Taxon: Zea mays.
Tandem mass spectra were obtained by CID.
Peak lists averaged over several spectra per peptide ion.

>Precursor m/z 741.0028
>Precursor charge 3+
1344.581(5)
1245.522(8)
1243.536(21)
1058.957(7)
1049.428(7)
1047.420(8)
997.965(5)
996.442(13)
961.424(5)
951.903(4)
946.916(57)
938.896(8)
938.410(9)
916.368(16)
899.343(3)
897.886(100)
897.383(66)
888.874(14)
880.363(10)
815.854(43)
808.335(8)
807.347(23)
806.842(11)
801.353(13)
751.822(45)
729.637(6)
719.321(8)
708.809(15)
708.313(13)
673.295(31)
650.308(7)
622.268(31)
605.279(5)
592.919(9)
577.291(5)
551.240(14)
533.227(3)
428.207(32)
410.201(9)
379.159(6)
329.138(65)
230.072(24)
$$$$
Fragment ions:
230.072 → b2
329.138 → b3
379.159 → int(YQS)
410.201 → b4-H2O
428.207 → b4
622.268 → y11^2+
708.313 → y13^2+
708.809 → y13^2+ isotope
719.321 → b6
751.822 → y14^2+
801.353 → y7
806.842 → y15-H2O^2+
807.347 → y15-NH3^2+
815.854 → y15^2+
888.874 → y16-NH3^2+
897.383 → y16^2+
897.886 → y16^2+ isotope
899.343 → y8-NH3
916.368 → y8
938.410 → y17-NH3^2+
946.916 → y17^2+
961.424 → b9-NH3
996.442 → y18^2+
1047.420 → y9
1243.536 → y11
1344.581 → y12
Rank 1: NDVVYQSATPVMDSNSSNHR
How sure: 0.99
Chemical formula: C90H141N29O35S; Explained intensity: 83%